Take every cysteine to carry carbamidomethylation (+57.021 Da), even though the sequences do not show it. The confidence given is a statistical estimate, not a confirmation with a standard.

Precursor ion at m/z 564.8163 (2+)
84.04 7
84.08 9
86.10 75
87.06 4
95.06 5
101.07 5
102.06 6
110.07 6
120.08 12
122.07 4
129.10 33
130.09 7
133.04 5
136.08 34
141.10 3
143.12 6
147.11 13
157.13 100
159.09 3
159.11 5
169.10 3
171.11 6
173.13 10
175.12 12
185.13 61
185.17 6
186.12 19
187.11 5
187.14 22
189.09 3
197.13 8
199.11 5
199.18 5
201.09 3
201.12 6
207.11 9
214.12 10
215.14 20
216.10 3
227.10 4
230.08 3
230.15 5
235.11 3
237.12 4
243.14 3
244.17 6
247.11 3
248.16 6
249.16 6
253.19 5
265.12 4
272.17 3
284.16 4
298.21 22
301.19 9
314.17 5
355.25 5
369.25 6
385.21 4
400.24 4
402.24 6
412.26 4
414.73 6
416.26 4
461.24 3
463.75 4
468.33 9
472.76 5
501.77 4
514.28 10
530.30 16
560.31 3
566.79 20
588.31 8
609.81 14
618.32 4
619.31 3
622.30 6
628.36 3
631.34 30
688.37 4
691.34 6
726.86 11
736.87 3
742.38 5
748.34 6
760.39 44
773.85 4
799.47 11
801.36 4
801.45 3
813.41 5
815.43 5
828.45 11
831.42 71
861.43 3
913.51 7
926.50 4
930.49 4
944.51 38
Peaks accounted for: 147.11 y1 +K; 244.17 y2 +P; 301.19 y3 +G; 402.24 y4 +T; 530.30 y6 +GA; 631.34 y7 +T; 760.39 y8 +E; 831.42 y9 +A; 944.51 y10 +I; 472.76 y10 2+; 185.13 b2 +AI; 298.21 b3 +I; 369.25 b4 +A; 828.45 b9; 129.10 y1-H2O; 130.09 y1-NH3; 284.16 y3-NH3; 385.21 y4-NH3; 742.38 y8-H2O; 813.41 y9-H2O; 926.50 y10-H2O; 463.75 y10-H2O 2+; 157.13 a2; 201.09 int. AE; 314.17 int. IAE; 84.04 imm. E-H2O; 84.08 imm. K-NH3; 86.10 imm. L/I; 102.06 imm. E
ID: AIIAETGATGPK
Chance of being right: 99%
PTMs: none; Formula: C49H85N13O17; Theoretical neutral mass: 1127.6186 Da; Mass error: -0.5 ppm; Intensity explained: 56%; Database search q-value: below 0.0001; Order taken from the database: A1-I2, G7-A8

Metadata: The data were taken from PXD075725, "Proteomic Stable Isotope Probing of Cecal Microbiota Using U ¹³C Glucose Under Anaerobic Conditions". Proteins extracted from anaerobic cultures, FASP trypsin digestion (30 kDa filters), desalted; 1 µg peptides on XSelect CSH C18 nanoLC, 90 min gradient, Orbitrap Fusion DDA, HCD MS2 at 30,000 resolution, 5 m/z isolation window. Experimental condition: organism: mouse cecal microbiota; treatment: 100% U-13C glucose labelling; medium: deoxygenated M9 medium with 0.3 g/L sodium thioglycolate; setting: anaerobic incubation. Peptides were produced with trypsin as the protease. Peptides were fragmented with HCD and the spectra were recorded on Orbitrap Fusion Lumos.